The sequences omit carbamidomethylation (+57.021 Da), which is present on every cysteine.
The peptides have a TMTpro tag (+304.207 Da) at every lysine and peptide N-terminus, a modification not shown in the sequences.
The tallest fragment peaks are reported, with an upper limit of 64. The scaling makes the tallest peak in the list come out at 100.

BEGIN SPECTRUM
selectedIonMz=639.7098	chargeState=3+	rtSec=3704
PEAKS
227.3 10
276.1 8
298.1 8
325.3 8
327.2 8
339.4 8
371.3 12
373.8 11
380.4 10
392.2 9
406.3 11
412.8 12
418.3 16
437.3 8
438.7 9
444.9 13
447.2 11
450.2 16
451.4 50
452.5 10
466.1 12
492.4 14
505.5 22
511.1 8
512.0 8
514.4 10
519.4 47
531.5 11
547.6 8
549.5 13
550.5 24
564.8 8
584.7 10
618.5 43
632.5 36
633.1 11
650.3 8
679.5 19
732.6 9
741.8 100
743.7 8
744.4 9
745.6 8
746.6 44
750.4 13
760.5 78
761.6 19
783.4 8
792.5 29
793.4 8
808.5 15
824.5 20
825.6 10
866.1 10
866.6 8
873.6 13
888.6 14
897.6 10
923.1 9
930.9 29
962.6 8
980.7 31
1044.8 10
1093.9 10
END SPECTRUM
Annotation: 418.3 y3; 371.3 y6^2+; 888.6 y7; 444.9 y7^2+; 406.3 b1; 519.4 b2; 632.5 b3; 760.5 b4; 873.6 b5; 741.8 b11-18^2+; 732.6 a4; 761.6 b4 13C
Top candidate: TLLQIGVM[Oxidation]PLLNER
Confidence in the match: 0.99
Modified residues: oxidation on M8; Molecular formula: C79[13C]7H150N20[15N]2O24S; Precursor mass error: -0.7 ppm; Share of listed intensity explained: 34%; Bond coverage: 8 of 13; Protein's organism: Mus musculus; Precursor neutral mass: 1916.108 Da

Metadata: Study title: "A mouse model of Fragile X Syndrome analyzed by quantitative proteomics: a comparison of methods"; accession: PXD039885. Species sampled: Mus musculus. The study compares seven quantitative proteomics strategies (label-free DDA, BoxCar, DIA, and several TMTpro methods including MS2, SPS-MS3, real-time search and complementary ion quantification) on cerebellum from wild type and Fmr1 knockout mice, a model of Fragile X Syndrome. Four biological replicates per genotype, each pooled from three mice, were prepared. In TMT runs all samples of both genotypes are multiplexed in one run. The sample: material: cerebellum; tmt mix: wild type and Fmr1 knockout. The proteins were cleaved with trypsin. The fragmentation method was HCD, and the measurements were made on Orbitrap Eclipse. Fragment tolerance: 0.5 m/z.